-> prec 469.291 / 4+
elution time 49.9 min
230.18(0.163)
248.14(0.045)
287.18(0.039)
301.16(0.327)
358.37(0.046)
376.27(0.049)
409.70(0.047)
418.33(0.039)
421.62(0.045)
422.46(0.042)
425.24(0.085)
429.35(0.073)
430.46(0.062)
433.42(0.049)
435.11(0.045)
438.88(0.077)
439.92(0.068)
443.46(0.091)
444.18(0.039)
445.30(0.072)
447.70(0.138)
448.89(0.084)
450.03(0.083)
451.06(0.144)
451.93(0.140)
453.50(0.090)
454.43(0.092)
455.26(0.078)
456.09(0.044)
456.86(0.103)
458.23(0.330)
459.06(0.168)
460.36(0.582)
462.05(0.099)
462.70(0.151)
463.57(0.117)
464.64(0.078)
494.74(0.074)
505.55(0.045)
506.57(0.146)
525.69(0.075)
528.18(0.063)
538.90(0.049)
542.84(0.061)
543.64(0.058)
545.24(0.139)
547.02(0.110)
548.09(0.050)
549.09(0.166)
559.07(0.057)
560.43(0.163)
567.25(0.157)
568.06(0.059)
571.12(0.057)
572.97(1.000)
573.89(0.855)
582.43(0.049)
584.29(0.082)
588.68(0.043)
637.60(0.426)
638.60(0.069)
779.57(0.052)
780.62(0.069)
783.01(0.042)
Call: (tmt)-AGSRPSTAK(tmt)PSK(tmt)
ID confidence: 0.99
Share of listed intensity explained: 16%
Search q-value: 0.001
Source protein: Dystonin (DST, Q03001)
Position in protein: 7540-7551
Neutral mass: 1873.135 Da
Order taken from the database: S3-R4, P5-S6, T7-K9, P10-S11
Peaks accounted for:
230.18(0.163) (none)
248.14(0.045) (none)
287.18(0.039) (none)
301.16(0.327) (b1)
358.37(0.046) (none)
376.27(0.049) (y1)
409.70(0.047) (none)
418.33(0.039) (none)
421.62(0.045) (none)
422.46(0.042) (none)
425.24(0.085) (none)
429.35(0.073) (none)
430.46(0.062) (none)
433.42(0.049) (none)
435.11(0.045) (none)
438.88(0.077) (none)
439.92(0.068) (none)
443.46(0.091) (none)
444.18(0.039) (none)
445.30(0.072) (none)
447.70(0.138) (none)
448.89(0.084) (none)
450.03(0.083) (none)
451.06(0.144) (none)
451.93(0.140) (none)
453.50(0.090) (none)
454.43(0.092) (none)
455.26(0.078) (none)
456.09(0.044) (none)
456.86(0.103) (none)
458.23(0.330) (none)
459.06(0.168) (none)
460.36(0.582) (none)
462.05(0.099) (none)
462.70(0.151) (none)
463.57(0.117) (none)
464.64(0.078) (none)
494.74(0.074) (none)
505.55(0.045) (none)
506.57(0.146) (y10+++)
525.69(0.075) (none)
528.18(0.063) (none)
538.90(0.049) (none)
542.84(0.061) (none)
543.64(0.058) (none)
545.24(0.139) (y6++)
547.02(0.110) (none)
548.09(0.050) (none)
549.09(0.166) (none)
559.07(0.057) (none)
560.43(0.163) (y3)
567.25(0.157) (none)
568.06(0.059) (none)
571.12(0.057) (none)
572.97(1.000) (none)
573.89(0.855) (none)
582.43(0.049) (none)
584.29(0.082) (b4-NH3)
588.68(0.043) (none)
637.60(0.426) (y8++)
638.60(0.069) (none)
779.57(0.052) (none)
780.62(0.069) (none)
783.01(0.042) (none)

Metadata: Taxonomy: Homo sapiens. Digestion: trypsin. Setup: Orbitrap Fusion, CID. Low-resolution MS/MS; allow 0.5 m/z on fragment masses.